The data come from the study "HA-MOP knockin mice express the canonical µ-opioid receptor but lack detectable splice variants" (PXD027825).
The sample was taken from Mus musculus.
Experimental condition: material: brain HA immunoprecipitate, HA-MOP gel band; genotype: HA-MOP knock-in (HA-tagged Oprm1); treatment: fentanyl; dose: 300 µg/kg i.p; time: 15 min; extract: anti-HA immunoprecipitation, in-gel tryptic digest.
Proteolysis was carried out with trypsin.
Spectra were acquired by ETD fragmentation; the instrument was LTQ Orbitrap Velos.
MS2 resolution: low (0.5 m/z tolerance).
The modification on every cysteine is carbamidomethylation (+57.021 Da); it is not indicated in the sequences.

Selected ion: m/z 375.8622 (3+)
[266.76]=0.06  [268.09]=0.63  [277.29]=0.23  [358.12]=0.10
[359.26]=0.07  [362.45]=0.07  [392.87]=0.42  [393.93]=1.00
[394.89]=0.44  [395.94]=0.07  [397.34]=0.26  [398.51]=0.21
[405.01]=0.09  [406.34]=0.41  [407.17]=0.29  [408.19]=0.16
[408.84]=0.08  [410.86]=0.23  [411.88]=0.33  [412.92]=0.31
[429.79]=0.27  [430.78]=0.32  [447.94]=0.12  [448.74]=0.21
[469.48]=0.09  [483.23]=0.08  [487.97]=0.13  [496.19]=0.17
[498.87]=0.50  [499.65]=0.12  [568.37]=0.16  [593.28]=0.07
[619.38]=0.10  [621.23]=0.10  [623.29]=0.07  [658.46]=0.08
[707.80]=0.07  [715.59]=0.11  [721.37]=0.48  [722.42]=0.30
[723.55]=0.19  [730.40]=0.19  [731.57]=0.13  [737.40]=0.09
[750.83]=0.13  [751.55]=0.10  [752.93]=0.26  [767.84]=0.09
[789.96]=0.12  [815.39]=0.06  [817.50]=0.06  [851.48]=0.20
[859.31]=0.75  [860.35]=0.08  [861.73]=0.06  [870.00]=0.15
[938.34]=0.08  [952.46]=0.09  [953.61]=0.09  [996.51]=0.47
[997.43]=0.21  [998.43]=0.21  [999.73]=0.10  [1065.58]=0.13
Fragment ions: 268.09 (z2) | 397.34 (z3) | 721.37 (z6) | 277.29 (c2) | 406.34 (c3) | 730.40 (c6) | 859.31 (c7) | 996.51 (c8) | 498.87 (c8++)
Candidate peptides:
#1 MKENPLEHK (secure)
Molecular formula: C48H80N14O15S; Calculated monoisotopic mass: 1124.5648 Da; Precursor mass error: -0.1 ppm; Intensity explained: 30%; Bond coverage: 5 of 8; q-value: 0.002; Protein match: Rho GTPase-activating protein 26 (Arhgap26, Q6ZQ82); Protein positions: 253-261; Precursor neutral mass: 1124.565 Da